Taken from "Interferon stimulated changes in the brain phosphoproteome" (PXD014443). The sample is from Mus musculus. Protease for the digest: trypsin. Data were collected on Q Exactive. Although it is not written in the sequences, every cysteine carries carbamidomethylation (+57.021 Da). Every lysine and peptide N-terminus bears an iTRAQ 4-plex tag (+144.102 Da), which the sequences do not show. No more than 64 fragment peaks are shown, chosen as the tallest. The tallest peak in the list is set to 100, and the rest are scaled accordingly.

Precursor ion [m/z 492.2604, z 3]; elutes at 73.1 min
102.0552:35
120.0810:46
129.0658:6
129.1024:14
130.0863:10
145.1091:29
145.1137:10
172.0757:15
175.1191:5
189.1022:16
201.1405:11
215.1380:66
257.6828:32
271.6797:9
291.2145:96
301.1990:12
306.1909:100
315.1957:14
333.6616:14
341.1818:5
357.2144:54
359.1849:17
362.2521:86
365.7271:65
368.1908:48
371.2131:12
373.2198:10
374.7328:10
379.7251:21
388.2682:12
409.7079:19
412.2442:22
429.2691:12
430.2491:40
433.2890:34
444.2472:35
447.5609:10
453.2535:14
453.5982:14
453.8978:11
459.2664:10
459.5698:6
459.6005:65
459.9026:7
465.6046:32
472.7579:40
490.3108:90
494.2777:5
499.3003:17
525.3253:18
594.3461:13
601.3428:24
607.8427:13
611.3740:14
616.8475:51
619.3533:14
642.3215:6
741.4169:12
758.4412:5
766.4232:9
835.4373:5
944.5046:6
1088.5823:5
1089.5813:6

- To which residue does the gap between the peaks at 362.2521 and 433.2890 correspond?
  The observed gap, 71.0369, agrees with the residue mass of alanine (A), 71.0371.

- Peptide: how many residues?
  It contains 10 residues.

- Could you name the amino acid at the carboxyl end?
  K (lysine).

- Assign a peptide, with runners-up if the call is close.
  QRLS(ph)FEGAAK
P(correct): 98%

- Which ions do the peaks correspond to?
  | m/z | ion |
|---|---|
| 102.0552 | imm. E |
| 120.0810 | imm. F |
| 129.0658 | GA internal |
| 145.1091 | whole tag |
| 215.1380 | b2 2+ |
| 271.6797 | b3 2+ |
| 291.2145 | y1 |
| 306.1909 | b4-H3PO4 2+ |
| 362.2521 | y2 |
| 379.7251 | b5-H3PO4 2+ |
| 412.2442 | b2-NH3 |
| 429.2691 | b2 |
| 433.2890 | y3 |
| 444.2472 | b6-H3PO4 2+ |
| 459.6005 | parent-H3PO4 3+ |
| 472.7579 | b7-H3PO4 2+ |
| 490.3108 | y4 |
| 525.3253 | b3-NH3 |
| 601.3428 | y5-H2O |
| 611.3740 | b4-H3PO4 |
| 619.3533 | y5 |
| 758.4412 | b5-H3PO4 |
| 766.4232 | y6 |
| 835.4373 | y7-H3PO4 |
| 944.5046 | b7-H3PO4 |

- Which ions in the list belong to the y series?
  y1, y2, y3, y4, y5 and y6.

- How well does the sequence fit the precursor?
  Error +0.6 ppm vs. calculated m/z 492.2601.